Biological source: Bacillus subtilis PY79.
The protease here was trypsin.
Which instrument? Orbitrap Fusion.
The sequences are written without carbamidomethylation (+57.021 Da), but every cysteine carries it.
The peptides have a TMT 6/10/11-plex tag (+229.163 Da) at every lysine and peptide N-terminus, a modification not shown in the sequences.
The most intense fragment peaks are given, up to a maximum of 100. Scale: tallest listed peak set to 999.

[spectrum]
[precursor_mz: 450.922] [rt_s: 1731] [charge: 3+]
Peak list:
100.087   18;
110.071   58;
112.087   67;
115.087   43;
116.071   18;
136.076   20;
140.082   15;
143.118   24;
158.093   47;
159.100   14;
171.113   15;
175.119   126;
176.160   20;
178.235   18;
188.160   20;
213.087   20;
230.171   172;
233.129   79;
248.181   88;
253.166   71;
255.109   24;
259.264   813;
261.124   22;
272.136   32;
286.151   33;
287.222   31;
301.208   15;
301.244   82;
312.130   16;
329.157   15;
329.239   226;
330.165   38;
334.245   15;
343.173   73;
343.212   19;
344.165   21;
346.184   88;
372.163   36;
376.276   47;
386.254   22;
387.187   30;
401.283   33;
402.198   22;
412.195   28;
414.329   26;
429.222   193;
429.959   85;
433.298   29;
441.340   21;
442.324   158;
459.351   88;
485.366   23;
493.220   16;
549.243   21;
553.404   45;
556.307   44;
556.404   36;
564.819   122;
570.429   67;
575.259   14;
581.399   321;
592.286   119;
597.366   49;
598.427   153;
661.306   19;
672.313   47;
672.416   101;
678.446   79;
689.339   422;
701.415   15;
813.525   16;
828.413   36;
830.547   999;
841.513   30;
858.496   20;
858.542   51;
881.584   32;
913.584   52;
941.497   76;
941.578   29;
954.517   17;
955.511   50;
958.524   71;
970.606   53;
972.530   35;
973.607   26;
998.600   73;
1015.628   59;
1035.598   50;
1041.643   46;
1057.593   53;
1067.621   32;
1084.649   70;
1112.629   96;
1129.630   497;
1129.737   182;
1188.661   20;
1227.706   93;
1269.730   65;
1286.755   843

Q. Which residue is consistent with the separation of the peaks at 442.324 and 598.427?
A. Measured gap 156.103 versus residue mass 156.101: a match to arginine (R).

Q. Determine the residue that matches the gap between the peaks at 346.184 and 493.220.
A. gap=147.036; residue=methionine (M) with oxidation; residue mass=147.035

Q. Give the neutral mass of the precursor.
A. The calculation (m/z − 1.00728) × 3 returns 1349.744 Da.

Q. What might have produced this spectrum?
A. VLRPYM[+15.9949]GNR
Confidence in the match: very strong, 99%

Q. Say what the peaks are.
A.
112.087	imm R-NH3
136.076	imm Y
158.093	y(1)-NH3+
175.119	y(1)+
230.171	tag ion
272.136	y(2)-NH3+
301.244	a(1)+
329.157	y(3)-NH3+
329.239	b(1)+
346.184	y(3)+
414.329	a(2)+
429.222	y(4)-CH4SO+
442.324	b(2)+
493.220	y(4)+
570.429	a(3)+
581.399	b(3)-NH3+
592.286	y(5)-CH4SO+
598.427	b(3)+
678.446	b(4)-NH3+
689.339	y(6)-CH4SO+
830.547	a(5)+
841.513	b(5)-NH3+
858.542	b(5)+
941.578	b(6)-CH4SO+
958.524	y(8)-CH4SO+
998.600	b(7)-CH4SO+

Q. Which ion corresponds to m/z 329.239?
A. Ion: b(1)+. m/z: 329.239. Corresponds to the first residue (V), charge 1+.

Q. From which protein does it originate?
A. Serine--tRNA ligase (serS, P37464), residues 412 to 420.

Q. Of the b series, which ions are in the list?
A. b1, b2, b3 and b5.